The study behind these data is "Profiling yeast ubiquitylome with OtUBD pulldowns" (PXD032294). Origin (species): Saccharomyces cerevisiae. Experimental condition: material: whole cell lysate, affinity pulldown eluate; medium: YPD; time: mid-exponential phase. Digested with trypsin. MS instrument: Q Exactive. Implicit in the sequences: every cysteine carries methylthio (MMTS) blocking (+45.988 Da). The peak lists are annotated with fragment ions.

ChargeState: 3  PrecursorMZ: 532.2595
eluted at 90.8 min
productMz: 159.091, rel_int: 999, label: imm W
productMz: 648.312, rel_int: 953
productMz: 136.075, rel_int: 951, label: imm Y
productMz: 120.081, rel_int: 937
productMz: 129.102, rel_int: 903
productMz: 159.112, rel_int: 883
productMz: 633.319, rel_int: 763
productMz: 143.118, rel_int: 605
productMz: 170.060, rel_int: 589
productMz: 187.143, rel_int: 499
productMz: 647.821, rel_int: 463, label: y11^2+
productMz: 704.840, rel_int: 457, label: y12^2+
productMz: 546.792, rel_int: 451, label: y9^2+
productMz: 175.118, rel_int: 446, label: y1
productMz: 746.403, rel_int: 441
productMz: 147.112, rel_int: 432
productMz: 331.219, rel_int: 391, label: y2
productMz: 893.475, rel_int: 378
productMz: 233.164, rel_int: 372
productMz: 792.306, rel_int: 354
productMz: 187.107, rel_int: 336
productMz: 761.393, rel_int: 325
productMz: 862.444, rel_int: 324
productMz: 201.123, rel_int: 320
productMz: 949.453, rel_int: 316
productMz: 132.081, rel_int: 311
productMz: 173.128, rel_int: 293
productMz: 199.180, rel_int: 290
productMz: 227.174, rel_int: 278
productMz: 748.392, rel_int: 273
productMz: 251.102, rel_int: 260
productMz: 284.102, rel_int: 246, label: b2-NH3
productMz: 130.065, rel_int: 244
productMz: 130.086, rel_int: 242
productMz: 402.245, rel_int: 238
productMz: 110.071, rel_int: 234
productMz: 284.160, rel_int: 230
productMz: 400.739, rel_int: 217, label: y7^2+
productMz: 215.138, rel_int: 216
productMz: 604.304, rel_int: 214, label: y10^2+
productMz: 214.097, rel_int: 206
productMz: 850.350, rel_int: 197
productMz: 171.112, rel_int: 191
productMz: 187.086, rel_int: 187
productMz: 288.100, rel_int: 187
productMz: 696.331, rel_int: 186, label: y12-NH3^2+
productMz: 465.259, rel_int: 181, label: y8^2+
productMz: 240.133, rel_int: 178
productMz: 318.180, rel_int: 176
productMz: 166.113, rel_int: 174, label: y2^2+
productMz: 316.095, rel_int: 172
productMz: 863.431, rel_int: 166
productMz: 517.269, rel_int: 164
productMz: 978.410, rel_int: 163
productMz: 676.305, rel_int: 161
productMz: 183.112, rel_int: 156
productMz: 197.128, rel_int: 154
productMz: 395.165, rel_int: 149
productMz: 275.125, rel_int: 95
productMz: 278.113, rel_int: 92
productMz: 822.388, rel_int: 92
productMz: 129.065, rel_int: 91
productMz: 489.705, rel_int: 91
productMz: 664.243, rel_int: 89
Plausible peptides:
* WNSDYEAVIADRR (high, 99%)
Mods: none
Theoretical neutral mass: 1593.7536 Da
Mass error: +1.9 ppm
Explained intensity: 25%
Protein: Tricalbin-1 (TCB1, Q12466)
Protein positions: 575-587
Precursor neutral mass: 1593.757 Da